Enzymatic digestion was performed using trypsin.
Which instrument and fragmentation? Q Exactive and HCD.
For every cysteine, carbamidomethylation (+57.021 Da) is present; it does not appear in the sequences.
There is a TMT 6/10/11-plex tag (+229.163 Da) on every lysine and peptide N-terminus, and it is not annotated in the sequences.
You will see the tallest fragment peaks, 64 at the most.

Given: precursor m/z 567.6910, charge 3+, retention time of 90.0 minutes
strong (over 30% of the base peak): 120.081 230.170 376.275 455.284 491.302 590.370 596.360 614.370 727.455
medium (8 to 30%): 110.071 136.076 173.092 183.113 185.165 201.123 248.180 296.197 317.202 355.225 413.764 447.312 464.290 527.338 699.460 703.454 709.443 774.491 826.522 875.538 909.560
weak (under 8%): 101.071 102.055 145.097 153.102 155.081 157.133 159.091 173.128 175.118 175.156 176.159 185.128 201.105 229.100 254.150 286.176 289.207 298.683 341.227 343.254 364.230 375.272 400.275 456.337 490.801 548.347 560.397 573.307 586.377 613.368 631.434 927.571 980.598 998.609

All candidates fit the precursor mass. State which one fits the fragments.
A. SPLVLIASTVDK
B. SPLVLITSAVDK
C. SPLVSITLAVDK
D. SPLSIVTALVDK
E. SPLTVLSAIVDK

D, that is, SPLSIVTALVDK.

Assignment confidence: high, 99%
Fragment annotation: y1 at 376.275, y2 at 491.302, b4 at 614.370, b5 at 727.455, y3 at 590.370, cleaved tag at 230.170, b4-H2O at 596.360, int. LS-H2O at 183.113, y4 at 703.454, b1 at 317.202, b3 at 527.338, b6 at 826.522, int. LS at 201.123, y6 at 875.538, int. TA at 173.092, a5 at 699.460, b7-H2O at 909.560, y5 at 774.491, b5-H2O at 709.443, int. LS-CO at 173.128, b8 at 998.609, int. AL-CO at 157.133, b8-H2O at 980.598, int. TA-CO at 145.097, b7 at 927.571, a4 at 586.377, a1 at 289.207, int. TA-H2O at 155.081, int. TAL at 286.176, int. AL at 185.128